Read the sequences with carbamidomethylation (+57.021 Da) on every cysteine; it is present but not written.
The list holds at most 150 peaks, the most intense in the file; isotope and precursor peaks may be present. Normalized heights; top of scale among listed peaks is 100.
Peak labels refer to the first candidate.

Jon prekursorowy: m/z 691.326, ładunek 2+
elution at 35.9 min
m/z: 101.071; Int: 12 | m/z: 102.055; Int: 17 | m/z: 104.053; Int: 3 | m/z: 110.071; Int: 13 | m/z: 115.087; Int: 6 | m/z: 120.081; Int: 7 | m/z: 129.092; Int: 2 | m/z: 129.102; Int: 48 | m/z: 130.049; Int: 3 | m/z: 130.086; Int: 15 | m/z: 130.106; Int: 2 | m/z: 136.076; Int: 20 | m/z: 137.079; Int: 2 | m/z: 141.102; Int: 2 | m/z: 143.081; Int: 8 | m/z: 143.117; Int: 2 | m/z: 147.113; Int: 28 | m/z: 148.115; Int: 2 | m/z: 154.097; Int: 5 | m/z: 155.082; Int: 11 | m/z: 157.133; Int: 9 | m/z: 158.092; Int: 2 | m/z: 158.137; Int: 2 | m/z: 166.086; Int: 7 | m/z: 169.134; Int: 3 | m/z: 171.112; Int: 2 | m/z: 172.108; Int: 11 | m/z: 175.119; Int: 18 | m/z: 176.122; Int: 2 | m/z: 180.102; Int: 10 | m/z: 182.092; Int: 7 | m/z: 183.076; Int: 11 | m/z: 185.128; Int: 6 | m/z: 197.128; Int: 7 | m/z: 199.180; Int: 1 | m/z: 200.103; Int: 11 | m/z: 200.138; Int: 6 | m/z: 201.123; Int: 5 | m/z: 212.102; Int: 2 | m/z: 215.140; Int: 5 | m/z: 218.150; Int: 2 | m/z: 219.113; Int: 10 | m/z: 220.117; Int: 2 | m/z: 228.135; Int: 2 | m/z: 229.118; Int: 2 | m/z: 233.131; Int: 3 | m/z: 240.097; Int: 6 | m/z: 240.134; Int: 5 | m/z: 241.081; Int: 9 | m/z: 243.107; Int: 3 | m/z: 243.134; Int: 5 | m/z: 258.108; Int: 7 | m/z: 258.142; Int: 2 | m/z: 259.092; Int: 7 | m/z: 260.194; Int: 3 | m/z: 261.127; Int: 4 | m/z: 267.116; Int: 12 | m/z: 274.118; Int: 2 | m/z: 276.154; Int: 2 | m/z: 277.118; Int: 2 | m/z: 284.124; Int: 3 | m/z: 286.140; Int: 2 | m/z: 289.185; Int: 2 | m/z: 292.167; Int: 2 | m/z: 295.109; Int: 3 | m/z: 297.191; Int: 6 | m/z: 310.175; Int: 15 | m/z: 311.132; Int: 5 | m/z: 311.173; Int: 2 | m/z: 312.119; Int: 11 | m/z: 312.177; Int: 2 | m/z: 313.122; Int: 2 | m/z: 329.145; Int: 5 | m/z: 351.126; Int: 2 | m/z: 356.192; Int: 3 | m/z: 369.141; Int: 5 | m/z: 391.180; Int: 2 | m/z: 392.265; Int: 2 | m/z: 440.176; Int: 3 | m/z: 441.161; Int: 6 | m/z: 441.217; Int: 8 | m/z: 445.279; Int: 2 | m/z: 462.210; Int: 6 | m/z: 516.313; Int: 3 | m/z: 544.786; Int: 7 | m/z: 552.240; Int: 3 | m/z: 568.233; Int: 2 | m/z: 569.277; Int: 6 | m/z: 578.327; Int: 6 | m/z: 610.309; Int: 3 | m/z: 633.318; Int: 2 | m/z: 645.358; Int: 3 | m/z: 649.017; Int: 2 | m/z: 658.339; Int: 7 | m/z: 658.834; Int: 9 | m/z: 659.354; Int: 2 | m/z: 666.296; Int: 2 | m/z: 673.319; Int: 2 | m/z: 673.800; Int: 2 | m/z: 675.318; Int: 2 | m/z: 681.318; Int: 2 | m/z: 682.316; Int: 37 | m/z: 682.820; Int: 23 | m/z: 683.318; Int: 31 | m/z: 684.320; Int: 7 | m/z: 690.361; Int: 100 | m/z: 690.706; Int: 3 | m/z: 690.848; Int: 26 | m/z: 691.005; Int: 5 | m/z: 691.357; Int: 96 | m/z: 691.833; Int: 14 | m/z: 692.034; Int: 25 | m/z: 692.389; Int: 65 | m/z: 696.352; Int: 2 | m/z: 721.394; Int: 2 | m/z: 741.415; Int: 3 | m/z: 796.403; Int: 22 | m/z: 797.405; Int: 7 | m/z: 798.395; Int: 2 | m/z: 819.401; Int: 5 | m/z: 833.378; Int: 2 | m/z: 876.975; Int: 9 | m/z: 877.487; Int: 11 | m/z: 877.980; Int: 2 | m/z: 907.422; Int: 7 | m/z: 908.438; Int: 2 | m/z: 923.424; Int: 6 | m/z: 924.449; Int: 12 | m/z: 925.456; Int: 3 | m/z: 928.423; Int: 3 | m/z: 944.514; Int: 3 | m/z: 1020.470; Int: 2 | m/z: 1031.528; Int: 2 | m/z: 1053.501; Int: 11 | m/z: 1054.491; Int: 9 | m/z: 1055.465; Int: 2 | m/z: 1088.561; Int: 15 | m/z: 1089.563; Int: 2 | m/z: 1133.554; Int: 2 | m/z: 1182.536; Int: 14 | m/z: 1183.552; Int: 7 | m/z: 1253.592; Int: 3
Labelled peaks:
| m/z | ion |
|---|---|
| 147.113 | y1 +K |
| 310.175 | y2 +Y |
| 441.217 | y3 +M |
| 569.277 | y4 +Q |
| 796.403 | y6 +LN |
| 924.449 | y7 +Q |
| 1053.501 | y8 +E |
| 1182.536 | y9 +E |
| 1253.592 | y10 +A |
| 200.103 | b2 +QA |
| 329.145 | b3 +E |
| 129.102 | y1-H2O |
| 130.086 | y1-NH3 |
| 292.167 | y2-H2O |
| 666.296 | y5-NH3 |
| 907.422 | y7-NH3 |
| 182.092 | b2-H2O |
| 183.076 | b2-NH3 |
| 311.132 | b3-H2O |
| 312.119 | b3-NH3 |
| 440.176 | b4-H2O |
| 441.161 | b4-NH3 |
| 568.233 | b5-H2O |
| 681.318 | b6-H2O |
| 923.424 | b8-H2O |
| 101.071 | a1 |
| 172.108 | a2 |
| 682.316 | parent-H2O 2+ |
| 200.138 | LN-CO internal |
| 228.135 | LN internal |
| 240.097 | EQ-H2O internal |
| 241.081 | EE-H2O internal |
| 243.107 | NQ internal |
| 258.108 | EQ internal |
| 259.092 | EE internal |
| 267.116 | MY-CO internal |
| 295.109 | MY internal |
| 356.192 | QLN internal |
| 102.055 | Imm-E |
| 104.053 | Imm-M |
| 136.076 | Imm-Y |
| 130.106 | y1-H2O isotope |
| 137.079 | Imm-Y isotope |
| 148.115 | y1 isotope |
| 313.122 | b3-NH3 isotope |
| 682.820 | parent-H2O 2+ isotope |
| 683.318 | parent-H2O 2+ 2nd isotope |
| 797.405 | y6 isotope |
| 925.456 | y7 isotope |
Best hit: QAEEQLNQMYK
Confidence in the match: confident
Alternatives: none
Modifications: none
Molecular formula: C58H92N16O21S
Intensity explained: 41%
Bonds covered: 9 of 10
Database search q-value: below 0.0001

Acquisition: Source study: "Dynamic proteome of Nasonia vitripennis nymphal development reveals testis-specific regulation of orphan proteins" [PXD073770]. Sample origin: Nasonia vitripennis. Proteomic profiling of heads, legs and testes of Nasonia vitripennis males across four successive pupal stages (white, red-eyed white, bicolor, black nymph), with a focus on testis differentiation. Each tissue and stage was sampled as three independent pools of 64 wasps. Protease used: trypsin. Tandem mass spectra were obtained on Q Exactive HF.